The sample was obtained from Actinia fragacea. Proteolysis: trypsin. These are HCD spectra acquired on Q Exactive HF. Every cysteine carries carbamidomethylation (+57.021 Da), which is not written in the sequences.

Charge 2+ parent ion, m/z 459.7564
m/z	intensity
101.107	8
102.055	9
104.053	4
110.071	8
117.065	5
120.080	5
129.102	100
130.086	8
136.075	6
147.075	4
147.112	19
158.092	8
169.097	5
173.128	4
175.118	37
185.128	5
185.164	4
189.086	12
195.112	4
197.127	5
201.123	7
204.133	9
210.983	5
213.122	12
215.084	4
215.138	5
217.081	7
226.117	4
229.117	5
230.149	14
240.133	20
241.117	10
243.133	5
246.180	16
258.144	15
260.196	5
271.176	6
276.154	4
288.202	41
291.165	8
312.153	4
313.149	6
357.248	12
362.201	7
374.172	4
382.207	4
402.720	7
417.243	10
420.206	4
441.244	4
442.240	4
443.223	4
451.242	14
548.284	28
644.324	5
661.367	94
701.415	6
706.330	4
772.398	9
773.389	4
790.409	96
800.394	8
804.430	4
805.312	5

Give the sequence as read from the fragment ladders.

The precursor has m/z 459.7564 and charge 2+, which gives a neutral mass of 917.498 Da.

y series from the C-terminal end, starting value H2O + H+ (19.018):
y1 175.118: +156.100 = R
y2 288.202: +113.084 = L/I
y3 417.243: +129.041 = E
y4 548.284: +131.041 = M
y5 661.367: +113.083 = L/I
y6 790.409: +129.042 = E
Subtract the last y ion from the whole peptide (MH+): 128.10 = K

The match is KELMELR (calculated mass 917.500 Da). Caveat: nothing in these steps tells L from I.

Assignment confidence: 99%
Fragment assignments: 101.107 is a1 | 102.055 is immonium E | 104.053 is immonium M | 158.092 is y1-NH3 | 175.118 is y1 | 215.138 is int(EL-CO) | 230.149 is a2 | 240.133 is b2-H2O | 241.117 is b2-NH3 | 243.133 is int(EL) | 258.144 is b2 | 271.176 is y2-NH3 | 288.202 is y2 | 374.172 is int(ELM) | 417.243 is y3 | 451.242 is parent-NH3++ | 548.284 is y4 | 661.367 is y5 | 772.398 is y6-H2O | 773.389 is y6-NH3 | 790.409 is y6